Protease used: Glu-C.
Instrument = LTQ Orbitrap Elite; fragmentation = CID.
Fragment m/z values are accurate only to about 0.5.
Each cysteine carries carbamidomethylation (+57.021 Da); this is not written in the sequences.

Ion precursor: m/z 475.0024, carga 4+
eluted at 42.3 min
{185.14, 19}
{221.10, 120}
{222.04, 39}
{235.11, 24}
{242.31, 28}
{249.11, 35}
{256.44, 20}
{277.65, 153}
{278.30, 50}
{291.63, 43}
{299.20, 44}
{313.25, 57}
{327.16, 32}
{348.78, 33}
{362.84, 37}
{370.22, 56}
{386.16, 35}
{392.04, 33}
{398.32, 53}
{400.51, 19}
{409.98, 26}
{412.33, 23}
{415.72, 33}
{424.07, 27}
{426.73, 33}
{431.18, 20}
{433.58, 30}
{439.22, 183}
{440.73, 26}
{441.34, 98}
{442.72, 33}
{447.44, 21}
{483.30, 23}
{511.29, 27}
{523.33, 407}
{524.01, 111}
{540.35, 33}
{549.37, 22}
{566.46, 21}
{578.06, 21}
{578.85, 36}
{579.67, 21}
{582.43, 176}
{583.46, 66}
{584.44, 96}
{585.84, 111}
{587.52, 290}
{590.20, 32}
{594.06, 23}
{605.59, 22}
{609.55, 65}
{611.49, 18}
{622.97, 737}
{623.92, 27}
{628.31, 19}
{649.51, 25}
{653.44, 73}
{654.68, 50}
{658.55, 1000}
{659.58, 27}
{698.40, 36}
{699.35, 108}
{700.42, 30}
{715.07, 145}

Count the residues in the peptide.
The peptide has 19 residues.

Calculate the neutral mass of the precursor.
The neutral mass is 1895.980 Da, from (m/z − 1.00728) × 4.

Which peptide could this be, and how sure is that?
1. AARVALAAQPRGTKDGADE: 0.99

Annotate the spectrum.
299.20 = b3, 398.32 = b4, 439.22 = y13^3, 441.34 = a5, 523.33 = y10^2, 582.43 = b6, 583.46 = b6 isotope, 584.44 = b18^3, 585.84 = y17^3, 587.52 = y11^2, 622.97 = y12^2, 653.44 = b7, 658.55 = y13^2, 715.07 = y14^2

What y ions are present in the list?
y10, y11, y12, y13, y14 and y17.